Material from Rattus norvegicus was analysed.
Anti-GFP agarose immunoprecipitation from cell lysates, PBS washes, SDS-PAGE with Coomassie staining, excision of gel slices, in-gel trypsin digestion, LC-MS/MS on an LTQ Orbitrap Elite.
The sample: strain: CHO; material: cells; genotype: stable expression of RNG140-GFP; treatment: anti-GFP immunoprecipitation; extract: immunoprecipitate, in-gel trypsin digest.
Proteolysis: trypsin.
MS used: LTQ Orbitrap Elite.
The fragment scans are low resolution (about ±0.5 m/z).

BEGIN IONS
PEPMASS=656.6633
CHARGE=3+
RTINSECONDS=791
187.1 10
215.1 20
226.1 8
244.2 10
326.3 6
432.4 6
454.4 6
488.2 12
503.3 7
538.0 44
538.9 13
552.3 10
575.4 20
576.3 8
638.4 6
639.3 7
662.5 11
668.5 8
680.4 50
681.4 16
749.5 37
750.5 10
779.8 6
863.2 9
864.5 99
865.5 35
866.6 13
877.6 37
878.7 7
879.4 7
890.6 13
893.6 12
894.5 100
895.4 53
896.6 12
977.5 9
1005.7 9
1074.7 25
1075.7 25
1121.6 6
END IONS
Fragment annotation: 244.2 y2, 488.2 y4, 575.4 y5, 662.5 y6, 749.5 y7, 864.5 y8, 977.5 y9, 1074.7 y10, 538.0 y10(2+), 877.6 y16(2+), 215.1 b2, 668.5 b6, 894.5 b8, 863.2 b16(2+), 226.1 y2-H2O, 576.3 y5 M+1, 750.5 y7 M+1, 865.5 y8 M+1, 895.4 b8 M+1
Matches:
1. DVPKPMPQ(+0.98)PIDSSSPFPK | 95%
Modifications: deamidation on Q8; Explained intensity: 69%; Backbone bonds with an ion: 10 of 17; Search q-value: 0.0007; Protein match: Caprin family member 2 (Caprin2, A0ABK0M449); Position in protein: 592-609; Measured neutral mass: 1966.968 Da; Order not shown by the fragments: D1-V2, P3-M6, P7-Q8, P15-F16, P17-K18